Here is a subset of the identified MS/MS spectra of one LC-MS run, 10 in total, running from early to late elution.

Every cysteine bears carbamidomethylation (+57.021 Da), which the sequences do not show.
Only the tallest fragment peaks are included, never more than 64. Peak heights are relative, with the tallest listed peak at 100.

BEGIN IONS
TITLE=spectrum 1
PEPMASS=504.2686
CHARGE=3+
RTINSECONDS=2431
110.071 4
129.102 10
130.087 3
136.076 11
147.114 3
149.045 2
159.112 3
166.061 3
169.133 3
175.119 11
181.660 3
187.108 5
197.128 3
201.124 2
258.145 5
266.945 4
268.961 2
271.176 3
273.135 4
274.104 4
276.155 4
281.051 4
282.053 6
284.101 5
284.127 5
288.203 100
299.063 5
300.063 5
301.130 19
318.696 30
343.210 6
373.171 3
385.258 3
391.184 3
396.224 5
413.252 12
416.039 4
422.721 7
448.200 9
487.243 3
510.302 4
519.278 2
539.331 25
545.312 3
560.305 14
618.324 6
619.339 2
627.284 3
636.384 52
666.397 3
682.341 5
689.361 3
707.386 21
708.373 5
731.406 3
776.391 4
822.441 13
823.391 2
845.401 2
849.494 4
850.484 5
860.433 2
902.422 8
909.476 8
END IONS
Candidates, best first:
  KGNIPVGYYKDEK, high, 90%
Modified residues: none | Precursor mass error: +0.8 ppm | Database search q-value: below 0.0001 | Order not shown by the fragments: K1-I4
Peaks accounted for: b4 = 413.25, immonium Y = 136.08, y1-H2O = 129.10, y7 = 902.42, b11^2 = 618.32, b4-NH3 = 396.22, y2-H2O = 258.15, y5 = 682.34, b5 = 510.30, y2 = 276.16, a4 = 385.26, y3-H2O = 373.17, b7 = 666.40, y1 = 147.11, y1-NH3 = 130.09, y3 = 391.18, y6 = 845.40, y4 = 519.28
Looks chimeric with: VSDAPPVPAR, 2+, precursor 504.78. Ions: y1 = 175.12, b2 = 187.11, y3 = 343.21, y5 = 539.33, y6 = 636.38, y9 = 909.48

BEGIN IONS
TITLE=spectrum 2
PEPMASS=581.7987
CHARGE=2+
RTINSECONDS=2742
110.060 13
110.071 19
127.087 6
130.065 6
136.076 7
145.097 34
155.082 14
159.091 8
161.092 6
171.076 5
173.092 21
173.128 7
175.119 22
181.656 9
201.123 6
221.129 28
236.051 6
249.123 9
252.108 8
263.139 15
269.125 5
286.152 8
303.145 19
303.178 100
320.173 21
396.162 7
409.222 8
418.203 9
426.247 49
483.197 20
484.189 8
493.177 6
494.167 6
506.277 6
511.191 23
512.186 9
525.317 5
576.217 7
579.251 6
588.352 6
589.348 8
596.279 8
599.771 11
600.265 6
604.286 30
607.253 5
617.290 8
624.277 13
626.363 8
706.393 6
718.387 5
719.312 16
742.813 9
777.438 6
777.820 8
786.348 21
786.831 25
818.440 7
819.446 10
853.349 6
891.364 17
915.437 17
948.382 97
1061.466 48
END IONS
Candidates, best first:
  AADQATVAM[+15.9949]LR, high, 90%
Modified residues: oxidation on M9 | Precursor mass error: +1.4 ppm | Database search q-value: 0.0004 | Protein match: Polyketide synthetase MbtD (Polyketide synthase) (mbtD, P71719) | Position in protein: 701-711 | Order not shown by the fragments: A1-Q4, A8-L10
Peaks accounted for: y5^2 = 303.18, y1 = 175.12, y6 = 706.39, y7 = 777.44, y4 = 506.28
Looks chimeric with: ATSGDNHLGGDDWDQR, 3+, precursor 581.92. Ions: b2 = 173.09, y3 = 418.20, y4 = 604.29, y5 = 719.31, y7 = 891.36, y8 = 948.38, y9 = 1061.47

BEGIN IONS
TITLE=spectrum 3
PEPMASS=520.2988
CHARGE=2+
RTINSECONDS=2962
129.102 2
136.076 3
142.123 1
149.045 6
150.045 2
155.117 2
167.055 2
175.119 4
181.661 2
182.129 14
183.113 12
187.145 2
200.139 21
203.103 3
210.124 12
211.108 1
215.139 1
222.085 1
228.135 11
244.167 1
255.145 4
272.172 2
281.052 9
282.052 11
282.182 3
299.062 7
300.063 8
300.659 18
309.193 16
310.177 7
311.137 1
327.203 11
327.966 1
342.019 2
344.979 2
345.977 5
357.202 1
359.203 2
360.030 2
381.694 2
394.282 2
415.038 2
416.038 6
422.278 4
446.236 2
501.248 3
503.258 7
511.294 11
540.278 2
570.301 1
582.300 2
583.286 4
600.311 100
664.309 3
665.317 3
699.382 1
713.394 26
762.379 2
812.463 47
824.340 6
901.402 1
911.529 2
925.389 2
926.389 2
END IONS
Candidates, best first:
  QVVLPGSSPR, high, 90%
Modified residues: none | Precursor mass error: +0.8 ppm | Order not shown by the fragments: none
Peaks accounted for: y6 = 600.31, y8 = 812.46, y7 = 713.39, a2 = 200.14, y6^2 = 300.66, b3-H2O = 309.19, b2-H2O = 210.12, prec-H2O^2 = 511.29, b3 = 327.20, b2 = 228.14, b3-NH3 = 310.18, y5 = 503.26, y6-NH3 = 583.29, y1 = 175.12, y2-NH3 = 255.15, b4-H2O = 422.28, y9 = 911.53, y2 = 272.17, y4 = 446.24, y6-H2O = 582.30, y3 = 359.20, b2-NH3 = 211.11, y7^2 = 357.20
Looks chimeric with: LTCYYYR, 2+, precursor 519.74. Ions: b2 = 215.14, y3 = 501.25, y4 = 664.31, y5 = 824.34, y6 = 925.39

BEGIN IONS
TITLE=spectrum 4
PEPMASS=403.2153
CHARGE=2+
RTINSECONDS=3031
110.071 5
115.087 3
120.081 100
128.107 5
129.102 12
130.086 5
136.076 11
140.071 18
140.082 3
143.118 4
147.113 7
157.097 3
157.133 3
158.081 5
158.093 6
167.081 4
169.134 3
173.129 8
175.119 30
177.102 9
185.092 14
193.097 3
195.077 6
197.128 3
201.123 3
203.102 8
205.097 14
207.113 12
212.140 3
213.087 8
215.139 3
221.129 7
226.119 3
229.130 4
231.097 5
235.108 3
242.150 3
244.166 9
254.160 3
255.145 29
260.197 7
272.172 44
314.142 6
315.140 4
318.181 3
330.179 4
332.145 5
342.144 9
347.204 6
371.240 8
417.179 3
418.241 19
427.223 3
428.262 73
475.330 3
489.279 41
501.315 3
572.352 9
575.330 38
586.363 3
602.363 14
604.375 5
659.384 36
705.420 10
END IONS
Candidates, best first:
  ETFGVPR, very high, 99%
Modified residues: none | Precursor mass error: +3.8 ppm | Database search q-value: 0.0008 | Protein match: Trk system potassium uptake protein TrkA (ceoB, I6XF25) | Position in protein: 88-94 | Order not shown by the fragments: E1-T2
Peaks accounted for: immonium F = 120.08, y4 = 428.26, y2 = 272.17, y5 = 575.33, y1 = 175.12, y2-NH3 = 255.15, GV-CO internal = 129.10, y3 = 371.24, a2 = 203.10, b2-H2O = 213.09, y1-NH3 = 158.09, b2 = 231.10, y6-NH3^2 = 330.18, y2-H2O = 254.16, VP-CO internal = 169.13, VP internal = 197.13, b4-H2O = 417.18, GV internal = 157.10
Looks chimeric with: FGLAATAR, 2+, precursor 403.73. Ions: b2 = 205.10, b3 = 318.18, y3 = 347.20, y4 = 418.24, y5 = 489.28, y6 = 602.36, y7 = 659.38

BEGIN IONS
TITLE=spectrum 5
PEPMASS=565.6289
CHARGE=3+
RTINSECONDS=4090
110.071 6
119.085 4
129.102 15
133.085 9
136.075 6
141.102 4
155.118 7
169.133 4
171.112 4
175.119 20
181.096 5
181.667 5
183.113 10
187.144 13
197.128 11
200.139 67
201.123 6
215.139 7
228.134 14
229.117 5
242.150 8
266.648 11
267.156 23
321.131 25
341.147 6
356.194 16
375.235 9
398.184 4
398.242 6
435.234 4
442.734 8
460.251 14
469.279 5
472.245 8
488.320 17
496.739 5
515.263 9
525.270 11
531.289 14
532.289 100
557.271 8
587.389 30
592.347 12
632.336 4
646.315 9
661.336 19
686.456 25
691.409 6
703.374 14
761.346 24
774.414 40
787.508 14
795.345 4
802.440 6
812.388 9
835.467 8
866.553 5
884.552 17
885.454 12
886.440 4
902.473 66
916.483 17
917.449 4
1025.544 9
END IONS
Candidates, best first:
  VPPIAGGVSGVDDAGVER, high, 90%
Modified residues: none | Precursor mass error: +0.8 ppm | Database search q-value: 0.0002 | Protein match: Sulfate/thiosulfate import ATP-binding protein CysA (cysA, P9WQM1) | Position in protein: 328-345 | Order not shown by the fragments: V1-P2, P3-G7, S9-G10, G15-E17
Peaks accounted for: y7 = 761.35, y1 = 175.12, y4 = 460.25, y5 = 531.29, b7 = 592.35, b2 = 197.13, y6 = 646.32, b10 = 835.47, b8 = 691.41, a2 = 169.13
Looks chimeric with: NIQLEPPYR, 2+, precursor 565.30. Ions: b2 = 228.13, b3 = 356.19, y3 = 435.23, b4 = 469.28, y4 = 532.29, y6 = 774.41, y7 = 902.47

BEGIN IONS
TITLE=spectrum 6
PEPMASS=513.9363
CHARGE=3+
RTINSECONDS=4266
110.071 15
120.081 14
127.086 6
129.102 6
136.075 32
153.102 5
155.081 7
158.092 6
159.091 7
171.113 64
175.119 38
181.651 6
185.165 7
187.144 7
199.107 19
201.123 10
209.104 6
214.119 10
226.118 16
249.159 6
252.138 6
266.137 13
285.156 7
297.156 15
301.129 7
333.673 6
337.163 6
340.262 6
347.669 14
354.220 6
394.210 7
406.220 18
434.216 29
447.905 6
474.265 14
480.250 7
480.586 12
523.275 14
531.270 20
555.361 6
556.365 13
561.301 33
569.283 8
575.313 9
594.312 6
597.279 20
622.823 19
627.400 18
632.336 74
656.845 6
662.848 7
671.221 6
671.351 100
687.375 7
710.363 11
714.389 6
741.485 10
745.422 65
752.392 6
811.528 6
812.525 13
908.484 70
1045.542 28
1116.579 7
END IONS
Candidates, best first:
  TPPGAAHYLASAIDR, very high, 99%
Modified residues: none | Precursor mass error: +1.9 ppm | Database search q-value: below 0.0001 | Protein match: Arginine repressor (argR, P9WPY9) | Position in protein: 119-133 | Order not shown by the fragments: I13-D14
Peaks accounted for: y13^2 = 671.35, y6 = 632.34, y8 = 908.48, y7 = 745.42, a2 = 171.11, y1 = 175.12, y5 = 561.30, immonium Y = 136.08, PGAAH internal = 434.22, y9 = 1045.54, PPGAAH internal = 531.27, PGAAHY internal = 597.28, y12^2 = 622.82, b2 = 199.11, PGA internal = 226.12, immonium H = 110.07, PGAA internal = 297.16, y9^2 = 523.28, y4 = 474.27, y14^3 M+1 = 480.59, b12^2 = 569.28, PG internal = 155.08, y14^3 = 480.25, HY internal = 301.13, PPGAA internal = 394.21, y10 = 1116.58, AH internal = 209.10, PG-CO internal = 127.09, y1-NH3 = 158.09, y13^3 = 447.91, GAAH internal = 337.16, y11^2 = 594.31

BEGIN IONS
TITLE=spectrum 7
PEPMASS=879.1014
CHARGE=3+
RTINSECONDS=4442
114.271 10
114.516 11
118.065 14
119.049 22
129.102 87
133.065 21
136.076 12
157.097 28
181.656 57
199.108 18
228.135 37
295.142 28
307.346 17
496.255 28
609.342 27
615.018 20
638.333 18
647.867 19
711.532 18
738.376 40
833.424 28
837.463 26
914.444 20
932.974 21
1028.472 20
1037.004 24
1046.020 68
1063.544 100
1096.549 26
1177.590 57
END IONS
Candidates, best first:
  GVATDTPESLTNSGKNPEVEITYGR, high, 90%
Modified residues: none | Precursor mass error: +1.9 ppm | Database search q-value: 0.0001 | Order not shown by the fragments: G1-V2, T4-D5, P7-E8, S9-K15, P17-V19, T22-R25
Peaks accounted for: y9 = 1063.54, a2 = 129.10, y19^2 = 1046.02, y10 = 1177.59, y6 = 738.38, b3 = 228.14, y4 = 496.26, b2 = 157.10, y5 = 609.34, y20^2 = 1096.55, y19-H2O^2 = 1037.00, y17^2 = 932.97, TP internal = 199.11, immonium Y = 136.08

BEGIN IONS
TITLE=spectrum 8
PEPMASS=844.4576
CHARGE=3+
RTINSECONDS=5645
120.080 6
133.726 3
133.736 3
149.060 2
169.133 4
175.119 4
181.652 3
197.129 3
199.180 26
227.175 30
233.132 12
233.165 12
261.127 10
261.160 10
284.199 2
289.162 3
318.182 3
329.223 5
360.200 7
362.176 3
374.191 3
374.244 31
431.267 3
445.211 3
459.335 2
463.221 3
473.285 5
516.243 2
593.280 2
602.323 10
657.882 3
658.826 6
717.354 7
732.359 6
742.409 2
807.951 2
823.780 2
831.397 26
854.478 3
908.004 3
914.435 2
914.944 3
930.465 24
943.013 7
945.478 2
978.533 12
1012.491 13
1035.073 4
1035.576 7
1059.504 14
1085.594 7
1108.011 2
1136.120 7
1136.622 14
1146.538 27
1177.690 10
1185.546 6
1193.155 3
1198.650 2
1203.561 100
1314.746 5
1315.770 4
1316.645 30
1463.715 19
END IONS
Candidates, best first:
  M[+15.9949]LTTLAAEAALDHPLLVERPEPK, high, 90%
Modified residues: oxidation on M1 | Precursor mass error: +1.8 ppm | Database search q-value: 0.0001 | Protein match: ATP synthase gamma chain (atpG, P9WPU9) | Position in protein: 53-75 | Order not shown by the fragments: M1-L2, A7-D12, P14-L16, V17-K23
Peaks accounted for: y21^2 M+1 = 1136.62, y18^2 = 978.53, a2 = 233.13, b2 = 261.13, y10 = 1177.69, y20^2 = 1085.59, y21^2 = 1136.12, y17^2 = 943.01, b14-H2O^2 = 717.35, y19^2 M+1 = 1035.58, y11 = 1314.75, y19^2 = 1035.07, b2-CH4SO = 197.13, b4-H2O = 445.21, y7 = 854.48, b3 = 362.18, y11^2 = 657.88, b4 = 463.22
Looks chimeric with: IIFLGSEVNDEIANR, 2+, precursor 845.45. Ions: y1 = 175.12, b2 = 227.18, y2 = 289.16, y3 = 360.20, b3 = 374.24, y4 = 473.29, y5 = 602.32, y7 = 831.40, y8 = 930.47, y9 = 1059.50, y10 = 1146.54, y11 = 1203.56, y12 = 1316.65, y13 = 1463.72

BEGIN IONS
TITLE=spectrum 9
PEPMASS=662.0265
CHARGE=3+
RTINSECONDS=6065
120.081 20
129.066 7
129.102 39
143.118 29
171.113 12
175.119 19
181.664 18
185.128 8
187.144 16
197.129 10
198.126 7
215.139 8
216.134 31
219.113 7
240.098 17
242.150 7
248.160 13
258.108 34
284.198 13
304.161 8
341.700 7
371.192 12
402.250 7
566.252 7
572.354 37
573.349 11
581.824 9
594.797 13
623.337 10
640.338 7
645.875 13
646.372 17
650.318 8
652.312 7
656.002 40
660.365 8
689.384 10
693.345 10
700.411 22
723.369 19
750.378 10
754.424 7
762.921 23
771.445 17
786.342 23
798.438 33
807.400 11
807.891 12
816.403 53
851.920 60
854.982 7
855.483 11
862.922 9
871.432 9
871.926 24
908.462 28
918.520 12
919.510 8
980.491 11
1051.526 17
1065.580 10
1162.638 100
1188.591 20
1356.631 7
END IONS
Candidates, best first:
  SSTLAFSKPFFAQGLLNR, very high, 99%
Modified residues: none | Precursor mass error: -0.1 ppm | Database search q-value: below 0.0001 | Protein match: Probable phosphatase Rv3661 (Rv3661, P9WGJ1) | Position in protein: 40-57 | Order not shown by the fragments: S1-T3, G14-L15, L16-N17
Peaks accounted for: y10 = 1162.64, y5 = 572.35, b3-H2O = 258.11, y14^2 = 798.44, y13^2 = 762.92, y6 = 700.41, immonium F = 120.08, y1 = 175.12, y11^2 M+1 = 646.37, y7 = 771.45, y11^2 = 645.88, y8 = 918.52, b4-H2O = 371.19, y15^2 M+1 = 855.48, y9 = 1065.58, y12^2 = 689.38, y10^2 = 581.82, y7-NH3 = 754.42, y15^2 = 854.98, y3 = 402.25
Looks chimeric with: GLLAGESGIHALEDEFVTK, 3+, precursor 662.68. Ions: b2 = 171.11, y2 = 248.16, b3 = 284.20, y5 = 623.34, y8 = 980.49, y9 = 1051.53, y10 = 1188.59

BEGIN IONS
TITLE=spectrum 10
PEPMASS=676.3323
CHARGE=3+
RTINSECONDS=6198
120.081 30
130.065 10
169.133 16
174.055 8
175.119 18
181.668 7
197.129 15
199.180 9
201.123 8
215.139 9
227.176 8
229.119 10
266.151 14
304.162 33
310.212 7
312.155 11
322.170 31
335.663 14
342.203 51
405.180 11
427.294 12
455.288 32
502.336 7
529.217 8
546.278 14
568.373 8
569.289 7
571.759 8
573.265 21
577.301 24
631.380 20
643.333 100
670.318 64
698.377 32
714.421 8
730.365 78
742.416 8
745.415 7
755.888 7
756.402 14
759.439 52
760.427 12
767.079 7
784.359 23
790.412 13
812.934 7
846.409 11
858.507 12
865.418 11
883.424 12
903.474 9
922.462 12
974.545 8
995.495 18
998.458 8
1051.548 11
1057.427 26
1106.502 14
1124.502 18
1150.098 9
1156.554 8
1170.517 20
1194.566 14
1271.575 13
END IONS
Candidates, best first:
  ELEGVHQAMEFLPWANR, high, 90%
Modified residues: none | Precursor mass error: +1.0 ppm | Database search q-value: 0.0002 | Protein match: Glutamate synthase [NADPH] small chain (gltD, P9WN19) | Position in protein: 251-267 | Order not shown by the fragments: E1-E10, W14-N16
Peaks accounted for: y5 = 643.33, prec-H2O^3 = 670.32, y5^2 = 322.17, immonium F = 120.08, y1 = 175.12, b10 = 1124.50, y4 = 546.28, b10-H2O = 1106.50, y6 = 756.40, b11 = 1271.58, b8-H2O = 846.41, y7 = 903.47, a2 = 215.14
Looks chimeric with: LLDLLPPAPVDVNPPGDER, 3+, precursor 676.37. Ions: b2 = 227.18, y2 = 304.16, b3 = 342.20, b4 = 455.29, b5 = 568.37, y5 = 573.27, y7 = 784.36, y8 = 883.42, y9 = 998.46

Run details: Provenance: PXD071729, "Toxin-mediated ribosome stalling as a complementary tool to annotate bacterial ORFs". This sample is of Mycobacterium tuberculosis H37Rv origin. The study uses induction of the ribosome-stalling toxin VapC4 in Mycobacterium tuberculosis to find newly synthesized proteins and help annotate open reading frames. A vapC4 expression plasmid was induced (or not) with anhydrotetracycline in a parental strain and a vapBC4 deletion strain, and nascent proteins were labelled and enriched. Digestion: trypsin. What were the spectra measured on? Orbitrap Eclipse.